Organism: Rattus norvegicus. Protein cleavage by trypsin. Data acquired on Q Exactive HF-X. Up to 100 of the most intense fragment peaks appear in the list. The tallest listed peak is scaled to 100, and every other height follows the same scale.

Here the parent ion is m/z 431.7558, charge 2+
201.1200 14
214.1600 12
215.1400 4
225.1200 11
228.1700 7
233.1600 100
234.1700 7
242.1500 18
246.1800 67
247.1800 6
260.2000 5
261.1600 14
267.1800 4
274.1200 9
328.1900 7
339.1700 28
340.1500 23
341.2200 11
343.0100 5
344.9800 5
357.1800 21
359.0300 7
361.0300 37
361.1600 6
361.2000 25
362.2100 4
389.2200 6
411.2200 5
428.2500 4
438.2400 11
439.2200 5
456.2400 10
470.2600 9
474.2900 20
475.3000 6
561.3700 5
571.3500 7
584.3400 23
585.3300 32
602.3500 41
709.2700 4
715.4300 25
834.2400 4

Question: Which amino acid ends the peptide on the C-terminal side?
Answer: Lysine (K)

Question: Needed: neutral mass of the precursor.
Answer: In daltons, 861.497, from (m/z − 1.00728) × 2.

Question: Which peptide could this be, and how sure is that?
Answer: {"FLQIDVK": 0.95}

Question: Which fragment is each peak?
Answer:
  246.1800 y2
  602.3500 y5
  585.3300 y5-NH3
  715.4300 y6
  584.3400 y5-H2O
  474.2900 y4
  261.1600 b2
  470.2600 int LQID
  228.1700 y2-H2O
  389.2200 b3

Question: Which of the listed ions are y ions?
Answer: y2, y4, y5 and y6.

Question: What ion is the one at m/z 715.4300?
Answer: At m/z 715.4300: y6, corresponding to the last 6 residues (LQIDVK), charge 1+.

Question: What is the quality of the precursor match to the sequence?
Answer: Theoretical m/z 431.7553; mass error +1.2 ppm.